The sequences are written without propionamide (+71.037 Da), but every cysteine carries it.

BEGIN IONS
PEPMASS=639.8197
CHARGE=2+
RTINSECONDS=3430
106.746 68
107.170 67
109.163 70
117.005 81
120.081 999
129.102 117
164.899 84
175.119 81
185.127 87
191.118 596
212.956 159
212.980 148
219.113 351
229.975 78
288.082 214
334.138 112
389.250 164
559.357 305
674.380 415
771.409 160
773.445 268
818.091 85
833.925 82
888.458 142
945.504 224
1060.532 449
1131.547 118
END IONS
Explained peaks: 120.081 [Imm-F]; 175.119 [y1]; 191.118 [a2]; 219.113 [b2]; 288.082 [int. DGD]; 334.138 [b3]; 389.250 [y3]; 559.357 [y5]; 674.380 [y6]; 773.445 [y7]; 945.504 [y9]; 1060.532 [y10]; 1131.547 [y11]
First choice: FADGDVDAVLTR - almost certain, 99%
Modified residues: none | Molecular formula: C55H87N15O20 | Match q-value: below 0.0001 | From protein: 10-formyltetrahydrofolate dehydrogenase (ALDH1L1, E1BMG9) | Protein positions: 815-826 | Organism: Bos taurus | Observed mass: 1277.625 Da | Residues whose order the peaks leave open: G4-D5, A8-V9, L10-T11

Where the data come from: The sample analysed here came from Bos taurus. Sample details: strain: German Holstein; material: kidney cortex and medulla; medium: total mixed ration, 15% crude protein. Digestion: trypsin. These spectra were measured on Q Exactive HF.